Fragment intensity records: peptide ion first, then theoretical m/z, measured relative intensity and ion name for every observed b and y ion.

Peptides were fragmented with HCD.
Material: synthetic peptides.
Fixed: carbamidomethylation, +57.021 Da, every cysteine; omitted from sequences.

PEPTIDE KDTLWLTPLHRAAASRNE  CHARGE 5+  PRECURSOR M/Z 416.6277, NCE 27
- 148.060 ; intensité 188 [y1]
- 244.129 ; intensité 275 [b2]
- 322.674 ; intensité 29 [b5^2]
- 337.841 ; intensité 14 [y9^3]
- 345.177 ; intensité 257 [b3]
- 375.535 ; intensité 16 [y10^3]
- 407.886 ; intensité 625 [y11^3]
- 437.728 ; intensité 24 [y8^2]
- 441.569 ; intensité 274 [y12^3]
- 458.261 ; intensité 195 [b4]
- 479.264 ; intensité 83 [y13^3]
- 505.237 ; intensité 20 [y4]
- 506.258 ; intensité 271 [y9^2]
- 541.290 ; intensité 39 [y14^3]
- 562.800 ; intensité 162 [y10^2]
- 611.326 ; intensité 999 [y11^2]
- 644.340 ; intensité 65 [b5]
- 647.311 ; intensité 15 [y6]
- 661.850 ; intensité 387 [y12^2]
- 718.392 ; intensité 166 [y13^2]

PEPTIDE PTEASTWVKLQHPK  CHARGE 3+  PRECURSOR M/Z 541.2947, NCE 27
- 147.113 ; intensité 128 [y1]
- 191.116 ; intensité 46 [y3^2]
- 199.108 ; intensité 290 [b2]
- 244.166 ; intensité 476 [y2]
- 375.735 ; intensité 106 [y6^2]
- 381.224 ; intensité 87 [y3]
- 399.187 ; intensité 52 [b4]
- 425.269 ; intensité 56 [y7^2]
- 486.219 ; intensité 74 [b5]
- 612.348 ; intensité 137 [y10^2]
- 622.367 ; intensité 191 [y5]
- 647.867 ; intensité 245 [y11^2]
- 689.859 ; intensité 179 [b12^2]
- 712.388 ; intensité 933 [y12^2]
- 750.462 ; intensité 184 [y6]
- 762.912 ; intensité 999 [y13^2]
- 849.531 ; intensité 78 [y7]

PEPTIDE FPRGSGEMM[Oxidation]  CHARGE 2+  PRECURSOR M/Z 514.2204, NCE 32
- 166.053 ; intensité 999 [y1]
- 245.128 ; intensité 7 [b2]
- 297.094 ; intensité 234 [y2]
- 366.177 ; intensité 24 [b7^2]
- 401.230 ; intensité 33 [b3]
- 440.686 ; intensité 23 [y8^2]
- 483.158 ; intensité 7 [y4]
- 545.283 ; intensité 22 [b5]
- 602.305 ; intensité 83 [b6]
- 731.347 ; intensité 911 [b7]
- 783.312 ; intensité 26 [y7]
- 862.388 ; intensité 505 [b8]
- 880.365 ; intensité 70 [y8]

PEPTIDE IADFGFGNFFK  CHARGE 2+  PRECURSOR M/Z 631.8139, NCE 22
- 147.113 ; intensité 91 [y1]
- 185.128 ; intensité 795 [b2]
- 294.181 ; intensité 113 [y2]
- 300.155 ; intensité 604 [b3]
- 441.250 ; intensité 56 [y3]
- 447.224 ; intensité 160 [b4]
- 482.240 ; intensité 44 [y8^2]
- 504.245 ; intensité 108 [b5]
- 539.753 ; intensité 103 [y9^2]
- 555.293 ; intensité 36 [y4]
- 575.272 ; intensité 65 [y10^2]
- 612.314 ; intensité 325 [y5]
- 651.314 ; intensité 93 [b6]
- 708.335 ; intensité 12 [b7]
- 759.382 ; intensité 246 [y6]
- 816.404 ; intensité 793 [y7]
- 822.378 ; intensité 19 [b8]
- 963.472 ; intensité 342 [y8]
- 969.446 ; intensité 37 [b9]
- 1078.499 ; intensité 999 [y9]
- 1116.515 ; intensité 35 [b10]
- 1149.536 ; intensité 344 [y10]